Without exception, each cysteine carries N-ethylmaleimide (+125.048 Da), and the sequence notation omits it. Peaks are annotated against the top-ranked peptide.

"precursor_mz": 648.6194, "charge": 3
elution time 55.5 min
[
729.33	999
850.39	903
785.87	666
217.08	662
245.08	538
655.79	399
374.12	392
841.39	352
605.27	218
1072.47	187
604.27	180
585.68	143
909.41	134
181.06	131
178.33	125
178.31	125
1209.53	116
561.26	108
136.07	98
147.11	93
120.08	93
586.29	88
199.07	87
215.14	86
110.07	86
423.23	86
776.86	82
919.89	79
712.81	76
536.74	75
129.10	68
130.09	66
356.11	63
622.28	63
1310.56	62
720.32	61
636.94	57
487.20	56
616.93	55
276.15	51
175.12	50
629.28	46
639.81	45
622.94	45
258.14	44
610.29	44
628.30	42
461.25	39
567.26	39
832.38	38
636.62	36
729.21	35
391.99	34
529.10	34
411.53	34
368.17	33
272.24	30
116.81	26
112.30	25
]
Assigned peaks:
147.11,y1 +K
276.15,y2 +E
423.23,y3 +F
586.29,y4 +Y
909.41,y7 +GEH
1072.47,y8 +Y
536.74,y8 2+
1209.53,y9 +H
605.27,y9 2+
655.79,y10 2+ +T
729.33,y11 2+ +F
785.87,y12 2+ +I
850.39,y13 2+ +E
245.08,b2 +DE
374.12,b3 +E
487.20,b4 +I
129.10,y1-H2O
130.09,y1-NH3
258.14,y2-H2O
720.32,y11-H2O 2+
776.86,y12-H2O 2+
841.39,y13-H2O 2+
356.11,b3-H2O
217.08,a2
110.07,imm. H
120.08,imm. F
136.07,imm. Y
Top hit: DEEIFTHYGEHYFEK 99%
Theoretical neutral mass: 1942.8374 Da | Precursor mass error: -0.5 ppm | Explained intensity: 76% | Cleavages seen: 11 of 14 | Stretches of unproven order: D1-E2, G9-H11

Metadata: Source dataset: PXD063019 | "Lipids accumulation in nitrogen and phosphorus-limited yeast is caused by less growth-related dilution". Organisms in this study: Yarrowia lipolytica and Rhodotorula toruloides. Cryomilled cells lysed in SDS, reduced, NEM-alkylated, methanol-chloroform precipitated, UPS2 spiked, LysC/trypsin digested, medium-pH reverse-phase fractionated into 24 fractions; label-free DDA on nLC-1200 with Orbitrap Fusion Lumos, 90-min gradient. Conditions of this sample: strain: IFO0880; material: cells; method: label-free data-dependent acquisition, Orbitrap Fusion Lumos. The digest was prepared with trypsin. Peptides were fragmented with HCD.